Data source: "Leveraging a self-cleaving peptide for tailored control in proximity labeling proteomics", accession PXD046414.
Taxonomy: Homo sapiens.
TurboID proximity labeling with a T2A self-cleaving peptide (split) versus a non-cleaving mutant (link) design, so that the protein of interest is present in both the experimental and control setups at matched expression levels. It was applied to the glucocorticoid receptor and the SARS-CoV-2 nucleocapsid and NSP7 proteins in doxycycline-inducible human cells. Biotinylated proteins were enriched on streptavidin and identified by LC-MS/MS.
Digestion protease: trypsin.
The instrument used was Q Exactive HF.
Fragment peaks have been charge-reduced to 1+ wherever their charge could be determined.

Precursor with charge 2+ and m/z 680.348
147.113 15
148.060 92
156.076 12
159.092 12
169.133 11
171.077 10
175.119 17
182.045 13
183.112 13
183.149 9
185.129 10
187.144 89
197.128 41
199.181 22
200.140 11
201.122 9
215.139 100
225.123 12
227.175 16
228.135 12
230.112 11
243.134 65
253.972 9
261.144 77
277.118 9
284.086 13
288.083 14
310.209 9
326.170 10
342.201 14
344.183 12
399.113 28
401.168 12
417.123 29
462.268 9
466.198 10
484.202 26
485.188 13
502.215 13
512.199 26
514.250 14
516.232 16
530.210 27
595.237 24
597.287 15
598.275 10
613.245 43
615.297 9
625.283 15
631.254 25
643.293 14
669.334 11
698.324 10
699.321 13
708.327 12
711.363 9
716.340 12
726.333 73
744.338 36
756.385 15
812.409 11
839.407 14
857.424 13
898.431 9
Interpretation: TLEGDDLILEIE
Confidence in the match: 0.99
Lower-ranked matches: none in contention
Elemental formula: C59H98N12O24; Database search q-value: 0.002; From protein: Pyruvate carboxylase, mitochondrial (PC, P11498); Position in protein: 1167-1178; Species: Homo sapiens; Observed mass: 1358.681 Da
Annotation: 148.060 -> y(1), 187.144 -> a(2), 197.128 -> b(2)-H2O, 199.181 -> int(LI-CO), 215.139 -> b(2), 227.175 -> int(LI), 243.134 -> y(2)-H2O, 261.144 -> y(2), 288.083 -> int(GDD), 326.170 -> b(3)-H2O, 342.201 -> int(DLI), 344.183 -> b(3), 401.168 -> int(GDDL), 417.123 -> int(EGDD), 516.232 -> b(5), 613.245 -> b(6)-H2O, 631.254 -> b(6), 716.340 -> a(7), 726.333 -> b(7)-H2O, 744.338 -> b(7), 839.407 -> b(8)-H2O, 857.424 -> b(8)